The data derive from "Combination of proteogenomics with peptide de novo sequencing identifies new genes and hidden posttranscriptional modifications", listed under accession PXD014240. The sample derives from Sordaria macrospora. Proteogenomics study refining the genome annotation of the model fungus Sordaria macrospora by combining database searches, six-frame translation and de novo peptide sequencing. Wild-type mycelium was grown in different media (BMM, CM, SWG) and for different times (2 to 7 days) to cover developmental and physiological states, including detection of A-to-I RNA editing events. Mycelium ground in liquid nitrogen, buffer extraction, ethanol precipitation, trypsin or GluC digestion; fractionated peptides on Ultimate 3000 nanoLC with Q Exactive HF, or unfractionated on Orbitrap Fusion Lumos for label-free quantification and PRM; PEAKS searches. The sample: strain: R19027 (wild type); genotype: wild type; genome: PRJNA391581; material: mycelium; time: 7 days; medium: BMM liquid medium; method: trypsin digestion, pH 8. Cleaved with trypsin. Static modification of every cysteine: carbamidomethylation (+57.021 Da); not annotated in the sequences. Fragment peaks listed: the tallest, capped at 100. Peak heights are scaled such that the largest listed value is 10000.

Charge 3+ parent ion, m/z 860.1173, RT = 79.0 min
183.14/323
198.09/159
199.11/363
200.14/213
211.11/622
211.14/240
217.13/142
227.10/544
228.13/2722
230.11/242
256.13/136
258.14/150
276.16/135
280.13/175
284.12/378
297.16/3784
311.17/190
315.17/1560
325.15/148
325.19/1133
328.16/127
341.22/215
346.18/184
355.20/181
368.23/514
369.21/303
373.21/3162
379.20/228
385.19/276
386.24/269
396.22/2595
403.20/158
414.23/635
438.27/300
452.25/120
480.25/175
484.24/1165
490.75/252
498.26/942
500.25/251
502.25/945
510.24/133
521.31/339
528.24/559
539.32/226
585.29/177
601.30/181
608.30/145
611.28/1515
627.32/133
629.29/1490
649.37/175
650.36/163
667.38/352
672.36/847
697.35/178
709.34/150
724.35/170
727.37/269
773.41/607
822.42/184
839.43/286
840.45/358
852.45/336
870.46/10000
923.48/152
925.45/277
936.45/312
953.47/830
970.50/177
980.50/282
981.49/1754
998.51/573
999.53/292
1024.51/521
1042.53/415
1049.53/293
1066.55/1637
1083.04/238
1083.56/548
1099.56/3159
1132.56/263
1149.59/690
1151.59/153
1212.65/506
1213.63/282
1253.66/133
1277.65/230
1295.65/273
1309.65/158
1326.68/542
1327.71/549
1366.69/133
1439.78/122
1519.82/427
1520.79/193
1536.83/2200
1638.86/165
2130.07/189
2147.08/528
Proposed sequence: VQSVPEGPFTPLNLTQPTGIEPEK (99%)
Modified residues: none
Elemental formula: C116H184N28O38
Monoisotopic mass: 2577.3326 Da
Bond coverage: 16 of 23
Source protein: Gfd2/YDR514C-like C-terminal domain-containing protein (SMACR_00163, A0A8S8ZIT2)
Residues: 232-255
Taxon: Sordaria macrospora
Measured neutral mass: 2577.330 Da
Ion assignments: y2 = 276.16 | y3 = 373.21 | y4 = 502.25 | y6 = 672.36 | y7 = 773.41 | y8 = 870.46 | y9 = 998.51 | y10 = 1099.56 | y11 = 1212.65 | y12 = 1326.68 | y13 = 1439.78 | y14 = 1536.83 | b2 = 228.13 | b3 = 315.17 | b4 = 414.23 | b7 = 697.35 | b10 = 1042.53 | b13 = 1366.69 | y2-H2O = 258.14 | y3-H2O = 355.20 | y4-H2O = 484.24 | y6-NH3^2 = 328.16 | y8-H2O = 852.45 | y9-H2O = 980.50 | y9-NH3 = 981.49 | y9-H2O^2 = 490.75 | b2-NH3 = 211.11 | b3-H2O = 297.16 | b4-H2O = 396.22 | b10-H2O = 1024.51 | a2 = 200.14 | a4 = 386.24 | internal TP = 199.11 | internal PL = 211.14 | internal PE = 227.10 | internal TQ = 230.11 | internal PTG = 256.13 | internal PEG = 284.12 | internal PLN = 325.19 | internal LNL = 341.22 | internal PFT = 346.18 | internal PTGI = 369.21 | internal GPFT = 403.20 | internal PLNL = 438.27 | internal PTGIE = 498.26 | internal PEGPF = 528.24 | internal PLNLT = 539.32 | internal PEGPFT = 629.29 | internal PLNLTQ = 667.38